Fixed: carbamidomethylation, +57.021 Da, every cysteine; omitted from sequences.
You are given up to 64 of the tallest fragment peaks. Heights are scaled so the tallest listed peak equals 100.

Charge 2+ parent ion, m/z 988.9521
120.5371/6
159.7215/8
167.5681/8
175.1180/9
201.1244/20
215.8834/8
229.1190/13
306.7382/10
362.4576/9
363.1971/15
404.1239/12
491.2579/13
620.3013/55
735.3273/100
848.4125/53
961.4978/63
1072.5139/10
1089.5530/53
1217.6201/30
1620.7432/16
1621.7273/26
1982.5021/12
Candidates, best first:
  DLQDCQQQLLDEQSTR	very high, 99%
Matched intensity: 82%
Stretches of unproven order: D1-L2, D4-Q6, S14-T15
Fragment annotation: 175.1180 y1, 201.1244 a2, 229.1190 b2, 363.1971 y3, 404.1239 internal-QDC, 491.2579 y4, 620.3013 y5, 735.3273 y6, 848.4125 y7, 961.4978 y8, 1089.5530 y9, 1217.6201 y10, 1620.7432 y13

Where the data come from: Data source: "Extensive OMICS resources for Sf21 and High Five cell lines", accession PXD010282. The study's record names Spodoptera frugiperda and Trichoplusia ni. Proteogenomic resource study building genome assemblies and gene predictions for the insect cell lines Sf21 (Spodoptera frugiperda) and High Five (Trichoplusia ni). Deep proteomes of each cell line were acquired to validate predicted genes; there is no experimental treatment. Conditions of this sample: strain: High Five; material: cells; extract: tryptic peptides, high pH reversed-phase prefractionated; method: MaxQuant Andromeda peak list, HCD FTMS. Proteolysis: trypsin. The peak lists were processed by MaxQuant, which moves fragments of known charge to their 1+ m/z.